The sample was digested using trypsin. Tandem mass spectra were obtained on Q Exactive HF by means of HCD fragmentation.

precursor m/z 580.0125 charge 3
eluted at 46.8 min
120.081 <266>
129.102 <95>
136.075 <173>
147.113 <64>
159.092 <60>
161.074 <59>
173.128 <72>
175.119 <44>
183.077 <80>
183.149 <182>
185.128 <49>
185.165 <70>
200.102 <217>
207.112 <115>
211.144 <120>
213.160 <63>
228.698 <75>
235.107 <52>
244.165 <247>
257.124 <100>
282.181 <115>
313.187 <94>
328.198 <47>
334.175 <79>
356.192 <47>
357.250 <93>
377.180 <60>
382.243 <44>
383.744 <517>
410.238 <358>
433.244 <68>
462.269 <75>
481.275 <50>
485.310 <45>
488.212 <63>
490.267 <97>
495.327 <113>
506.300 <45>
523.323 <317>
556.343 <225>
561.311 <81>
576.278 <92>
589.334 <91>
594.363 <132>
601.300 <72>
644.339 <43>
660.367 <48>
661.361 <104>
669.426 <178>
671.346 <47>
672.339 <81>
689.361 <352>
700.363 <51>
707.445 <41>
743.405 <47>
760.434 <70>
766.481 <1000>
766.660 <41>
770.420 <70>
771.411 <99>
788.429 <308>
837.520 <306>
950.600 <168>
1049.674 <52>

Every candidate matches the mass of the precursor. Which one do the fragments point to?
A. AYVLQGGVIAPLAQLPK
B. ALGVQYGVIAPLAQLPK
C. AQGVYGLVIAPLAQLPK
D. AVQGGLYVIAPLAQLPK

The peptide is AQGVYGLVIAPLAQLPK (C). Per candidate, the matched b and y ions number 15 for A, 14 for B, 17 for C and 14 for D.

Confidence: 99%
Interpreted peaks: 129.102 is y1-H2O | 136.075 is immonium Y | 147.113 is y1 | 183.077 is b2-NH3 | 183.149 is int(PL-CO) | 185.128 is int(IA) | 185.165 is int(LV-CO) | 200.102 is b2 | 211.144 is int(PL) | 213.160 is int(LV) | 244.165 is y2 | 257.124 is b3 | 282.181 is int(IAP) | 313.187 is int(LAQ) | 328.198 is a4 | 334.175 is int(YGL) | 356.192 is b4 | 357.250 is y3 | 377.180 is int(GVYG) | 383.744 is y7 2+ | 410.238 is int(PLAQ) | 433.244 is int(VYGL) | 485.310 is y4 | 523.323 is int(PLAQL) | 556.343 is y5 | 576.278 is b6 | 661.361 is a7 | 669.426 is y6 | 671.346 is b7-H2O | 672.339 is b7-NH3 | 689.361 is b7 | 760.434 is a8 | 766.481 is y7 | 770.420 is b8-H2O | 788.429 is b8 | 837.520 is y8 | 950.600 is y9 | 1049.674 is y10